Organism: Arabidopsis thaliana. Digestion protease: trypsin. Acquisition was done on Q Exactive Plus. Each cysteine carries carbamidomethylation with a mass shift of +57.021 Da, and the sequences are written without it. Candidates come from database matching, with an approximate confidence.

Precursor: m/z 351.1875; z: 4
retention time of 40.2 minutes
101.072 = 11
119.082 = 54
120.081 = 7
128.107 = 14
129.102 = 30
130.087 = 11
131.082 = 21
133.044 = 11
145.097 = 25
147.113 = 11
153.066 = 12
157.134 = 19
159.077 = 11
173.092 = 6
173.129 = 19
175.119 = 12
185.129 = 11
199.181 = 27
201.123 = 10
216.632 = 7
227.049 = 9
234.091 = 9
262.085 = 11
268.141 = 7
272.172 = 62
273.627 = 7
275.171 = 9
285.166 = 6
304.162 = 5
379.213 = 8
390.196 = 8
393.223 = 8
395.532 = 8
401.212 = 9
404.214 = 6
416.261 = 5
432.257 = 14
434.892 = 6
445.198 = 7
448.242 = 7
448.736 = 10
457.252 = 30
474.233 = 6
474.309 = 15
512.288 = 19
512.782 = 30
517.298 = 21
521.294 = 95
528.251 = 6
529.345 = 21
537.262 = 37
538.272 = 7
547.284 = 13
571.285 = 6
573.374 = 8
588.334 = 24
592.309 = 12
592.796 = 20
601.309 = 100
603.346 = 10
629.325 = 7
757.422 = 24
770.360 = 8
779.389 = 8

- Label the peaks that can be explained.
  imm Q (101.072), y1-H2O (129.102), y1-NH3 (130.087), imm C(cam) (133.044), y1 (147.113), a2 (173.129), b2 (201.123), y3²⁺ (216.632), y6²⁺ (379.213), y9³⁺ (401.212), y3 (432.257), y10³⁺ (434.892), int. CQR (445.198), y8-H2O²⁺ (512.288), y8-NH3²⁺ (512.782), y8²⁺ (521.294), y4 (547.284), y9-H2O²⁺ (592.309), y9-NH3²⁺ (592.796), y9²⁺ (601.309), y6 (757.422)

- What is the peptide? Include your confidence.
  VTCQRPIDREK - secure